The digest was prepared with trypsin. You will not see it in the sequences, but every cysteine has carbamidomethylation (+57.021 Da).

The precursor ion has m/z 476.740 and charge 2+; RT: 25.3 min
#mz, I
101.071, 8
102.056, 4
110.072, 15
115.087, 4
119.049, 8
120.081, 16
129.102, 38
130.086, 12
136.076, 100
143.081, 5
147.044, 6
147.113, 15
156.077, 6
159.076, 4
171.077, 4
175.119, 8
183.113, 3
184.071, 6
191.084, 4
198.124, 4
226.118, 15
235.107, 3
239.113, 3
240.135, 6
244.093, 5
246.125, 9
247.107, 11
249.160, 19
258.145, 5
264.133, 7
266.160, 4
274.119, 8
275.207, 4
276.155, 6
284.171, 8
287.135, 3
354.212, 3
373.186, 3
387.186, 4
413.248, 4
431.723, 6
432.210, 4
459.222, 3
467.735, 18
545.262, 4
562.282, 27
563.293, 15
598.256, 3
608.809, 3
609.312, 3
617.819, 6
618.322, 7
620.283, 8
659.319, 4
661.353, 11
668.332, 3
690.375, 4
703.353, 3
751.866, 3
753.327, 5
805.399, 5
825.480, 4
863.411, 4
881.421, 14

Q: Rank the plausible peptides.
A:
- QYVSAQEK (0.98)

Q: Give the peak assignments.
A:
- y1, 147.11
- y2, 276.16
- y5, 562.28
- y6, 661.35
- y1-H2O, 129.10
- y1-NH3, 130.09
- y2-H2O, 258.15
- y3-NH3, 387.19
- y5-NH3, 545.26
- b2-H2O, 274.12
- b3-H2O, 373.19
- b6-H2O, 659.32
- a1, 101.07
- a2, 264.13
- precursor-H2O(2+), 467.74
- SA internal, 159.08
- SAQ internal, 287.14
- imm(E), 102.06
- imm(Y), 136.08

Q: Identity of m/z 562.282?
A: m/z 562.282 corresponds to y5, i.e. the last 5 residues (SAQEK), charge 1+.

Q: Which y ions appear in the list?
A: y1, y2, y5 and y6.

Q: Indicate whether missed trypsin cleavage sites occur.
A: No missed cleavages.